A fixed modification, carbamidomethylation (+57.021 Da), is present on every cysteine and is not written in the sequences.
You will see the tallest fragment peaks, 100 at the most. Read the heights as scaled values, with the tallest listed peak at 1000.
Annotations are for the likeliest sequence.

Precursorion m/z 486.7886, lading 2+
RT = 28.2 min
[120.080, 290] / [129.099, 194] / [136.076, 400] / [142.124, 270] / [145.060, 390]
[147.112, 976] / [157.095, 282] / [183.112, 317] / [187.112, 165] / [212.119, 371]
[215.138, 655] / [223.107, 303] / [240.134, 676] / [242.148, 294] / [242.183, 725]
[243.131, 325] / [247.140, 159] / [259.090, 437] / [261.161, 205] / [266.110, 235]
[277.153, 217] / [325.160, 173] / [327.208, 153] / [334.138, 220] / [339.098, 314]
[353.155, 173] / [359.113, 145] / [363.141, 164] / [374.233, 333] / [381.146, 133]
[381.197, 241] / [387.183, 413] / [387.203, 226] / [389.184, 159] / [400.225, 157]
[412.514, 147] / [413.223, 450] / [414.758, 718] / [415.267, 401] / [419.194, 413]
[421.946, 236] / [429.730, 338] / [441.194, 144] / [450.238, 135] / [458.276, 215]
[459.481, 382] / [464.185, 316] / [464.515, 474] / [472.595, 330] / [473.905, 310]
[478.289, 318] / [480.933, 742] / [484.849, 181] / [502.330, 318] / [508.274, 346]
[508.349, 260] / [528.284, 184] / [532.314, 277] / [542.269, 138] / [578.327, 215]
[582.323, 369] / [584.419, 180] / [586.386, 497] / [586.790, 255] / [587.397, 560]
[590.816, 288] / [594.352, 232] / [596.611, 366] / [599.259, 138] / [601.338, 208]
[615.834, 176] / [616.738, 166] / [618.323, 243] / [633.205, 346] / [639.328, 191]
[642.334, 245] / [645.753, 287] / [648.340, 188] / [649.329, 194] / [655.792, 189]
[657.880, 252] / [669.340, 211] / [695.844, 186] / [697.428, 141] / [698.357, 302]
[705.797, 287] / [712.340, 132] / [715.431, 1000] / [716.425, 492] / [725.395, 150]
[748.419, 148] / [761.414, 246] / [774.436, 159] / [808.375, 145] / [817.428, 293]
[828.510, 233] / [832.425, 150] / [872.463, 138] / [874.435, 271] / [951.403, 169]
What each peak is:
147.112  y1
374.233  y3
586.386  y5
715.431  y6
828.510  y7
414.758  y7++
458.276  y8++
145.060  b2
387.183  b4
129.099  y1-H2O
242.183  y2-H2O
240.134  b3-H2O
Peptide call: GSLEVLNLK
Confidence: 99%
Chemical formula: C43H77N11O14
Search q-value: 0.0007
Species: Homo sapiens

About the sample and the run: Sample source (organism): Homo sapiens. Experimental condition: strain: HepaRG; material: differentiated HepaRG cells. Proteins were cut into peptides with trypsin. Instrument used: 6550 iFunnel Q-TOF LC/MS.